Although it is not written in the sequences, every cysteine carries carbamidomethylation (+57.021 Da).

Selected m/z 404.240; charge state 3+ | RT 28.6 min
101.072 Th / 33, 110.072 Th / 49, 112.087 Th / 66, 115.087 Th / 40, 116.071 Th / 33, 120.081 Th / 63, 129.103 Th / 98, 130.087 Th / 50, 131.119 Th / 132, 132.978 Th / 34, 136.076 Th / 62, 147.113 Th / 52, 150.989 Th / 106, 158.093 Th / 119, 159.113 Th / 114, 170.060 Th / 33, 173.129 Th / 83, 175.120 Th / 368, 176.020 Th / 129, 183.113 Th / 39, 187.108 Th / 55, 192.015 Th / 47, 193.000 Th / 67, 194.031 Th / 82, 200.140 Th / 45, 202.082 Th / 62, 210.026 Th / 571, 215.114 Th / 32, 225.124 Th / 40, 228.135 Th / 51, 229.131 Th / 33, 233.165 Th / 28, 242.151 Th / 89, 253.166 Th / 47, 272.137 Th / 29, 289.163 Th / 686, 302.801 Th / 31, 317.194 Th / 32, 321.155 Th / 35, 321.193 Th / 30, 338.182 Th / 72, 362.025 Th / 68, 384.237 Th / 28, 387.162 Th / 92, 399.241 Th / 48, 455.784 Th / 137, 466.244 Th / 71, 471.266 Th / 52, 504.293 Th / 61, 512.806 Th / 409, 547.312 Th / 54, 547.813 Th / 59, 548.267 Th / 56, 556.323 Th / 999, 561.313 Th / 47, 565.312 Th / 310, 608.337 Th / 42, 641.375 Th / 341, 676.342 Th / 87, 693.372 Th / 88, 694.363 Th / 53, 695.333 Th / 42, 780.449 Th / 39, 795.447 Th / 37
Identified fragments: 112.087 is imm R-NH3 | 158.093 is y_1-NH3 | 159.113 is a_2 | 175.120 is y_1 | 187.108 is b_2 | 200.140 is internal NL-CO | 202.082 is internal SN | 228.135 is internal NL | 229.131 is y_2-NH3 | 242.151 is internal GLA | 317.194 is y_3 | 321.193 is y_7^2+ | 384.237 is internal NLR | 399.241 is y_8^2+ | 455.784 is y_9^2+ | 471.266 is internal SNLR | 504.293 is y_10-NH3^2+ | 512.806 is y_10^2+ | 547.312 is y_11-H2O^2+ | 547.813 is y_11-NH3^2+ | 556.323 is y_11^2+ | 641.375 is y_7 | 780.449 is y_8-NH3
Shortlist: {"VSNLRPGGLAAR": 0.99}
Calculated monoisotopic mass: 1209.6942 Da; Bonds covered: 7 of 11; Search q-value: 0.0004; Observed mass: 1209.698 Da

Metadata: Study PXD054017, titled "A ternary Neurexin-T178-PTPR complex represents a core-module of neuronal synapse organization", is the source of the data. Species listed for the study: Mus musculus and Rattus norvegicus. The proteins had been digested by trypsin. Precursor fragmentation: HCD.